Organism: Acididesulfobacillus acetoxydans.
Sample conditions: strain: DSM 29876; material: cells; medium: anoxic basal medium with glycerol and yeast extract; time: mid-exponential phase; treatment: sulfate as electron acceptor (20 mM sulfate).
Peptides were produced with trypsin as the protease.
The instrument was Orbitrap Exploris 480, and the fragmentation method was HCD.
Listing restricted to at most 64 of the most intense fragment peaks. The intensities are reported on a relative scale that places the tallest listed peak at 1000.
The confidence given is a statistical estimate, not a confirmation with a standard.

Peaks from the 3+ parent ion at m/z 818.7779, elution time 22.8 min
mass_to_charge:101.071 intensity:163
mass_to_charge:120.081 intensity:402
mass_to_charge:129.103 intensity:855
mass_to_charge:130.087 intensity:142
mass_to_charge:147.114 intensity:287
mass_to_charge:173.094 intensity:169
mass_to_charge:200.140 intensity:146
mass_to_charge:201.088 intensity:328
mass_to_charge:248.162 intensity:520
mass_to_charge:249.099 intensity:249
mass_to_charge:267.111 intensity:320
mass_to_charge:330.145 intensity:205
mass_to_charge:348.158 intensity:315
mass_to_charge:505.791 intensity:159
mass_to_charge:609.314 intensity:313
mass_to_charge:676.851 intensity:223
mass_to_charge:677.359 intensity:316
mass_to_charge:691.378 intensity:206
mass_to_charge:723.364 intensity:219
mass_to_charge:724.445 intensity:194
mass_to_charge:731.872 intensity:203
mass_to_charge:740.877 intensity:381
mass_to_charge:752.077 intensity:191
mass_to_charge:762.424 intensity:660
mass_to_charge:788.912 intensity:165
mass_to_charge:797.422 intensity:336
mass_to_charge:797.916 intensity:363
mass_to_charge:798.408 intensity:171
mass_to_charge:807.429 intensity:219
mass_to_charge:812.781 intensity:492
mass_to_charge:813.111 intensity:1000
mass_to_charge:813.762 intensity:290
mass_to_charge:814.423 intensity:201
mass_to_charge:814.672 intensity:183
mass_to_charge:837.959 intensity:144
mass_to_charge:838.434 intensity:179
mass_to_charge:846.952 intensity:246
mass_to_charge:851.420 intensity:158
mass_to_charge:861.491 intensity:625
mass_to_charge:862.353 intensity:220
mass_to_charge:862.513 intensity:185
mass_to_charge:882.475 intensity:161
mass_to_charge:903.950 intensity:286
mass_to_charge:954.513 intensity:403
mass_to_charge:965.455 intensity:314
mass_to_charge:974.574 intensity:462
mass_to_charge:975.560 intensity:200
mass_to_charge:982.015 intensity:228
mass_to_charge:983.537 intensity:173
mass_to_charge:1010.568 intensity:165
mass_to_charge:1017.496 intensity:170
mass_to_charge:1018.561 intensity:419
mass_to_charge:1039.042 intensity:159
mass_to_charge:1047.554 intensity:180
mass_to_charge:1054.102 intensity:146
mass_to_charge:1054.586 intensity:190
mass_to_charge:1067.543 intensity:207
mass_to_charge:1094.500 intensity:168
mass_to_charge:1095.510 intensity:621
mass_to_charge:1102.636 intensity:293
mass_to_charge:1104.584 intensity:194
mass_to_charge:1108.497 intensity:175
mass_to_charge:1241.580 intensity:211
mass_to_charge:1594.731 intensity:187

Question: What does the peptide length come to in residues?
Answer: Residue count: 21.

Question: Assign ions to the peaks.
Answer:
* 101.071 = imm(Q)
* 120.081 = imm(F)
* 129.103 = y1-18
* 130.087 = y1-17
* 147.114 = y1
* 173.094 = a2
* 200.140 = internal-AK
* 201.088 = b2
* 248.162 = y2
* 330.145 = b3-18
* 348.158 = b3
* 676.851 = b11^2+
* 677.359 = b11^2+ 13C
* 691.378 = y6
* 731.872 = b12-18^2+
* 740.877 = b12^2+
* 762.424 = y7
* 788.912 = b13-17^2+
* 797.422 = b13^2+
* 812.781 = precursor-18^3+
* 813.111 = precursor-17^3+
* 837.959 = b14-18^2+
* 838.434 = b14-17^2+
* 846.952 = b14^2+
* 861.491 = y8
* 882.475 = b15^2+
* 954.513 = y16^2+
* 974.574 = y9
* 982.015 = b17^2+
* 1018.561 = y17^2+
* 1039.042 = b18-17^2+
* 1047.554 = b18^2+
* 1054.102 = y18^2+
* 1102.636 = y10

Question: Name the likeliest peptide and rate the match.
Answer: EAFAKYQEKEKQLVAAQMITK
ID confidence: 99%
Another precursor seems to contribute: EHPGYFMPQQFENGANPEAHR/3 at m/z 819.37, with b2 267.111, y5 609.314, y8 851.420, y9 965.455, y10 1094.500, y11 1241.580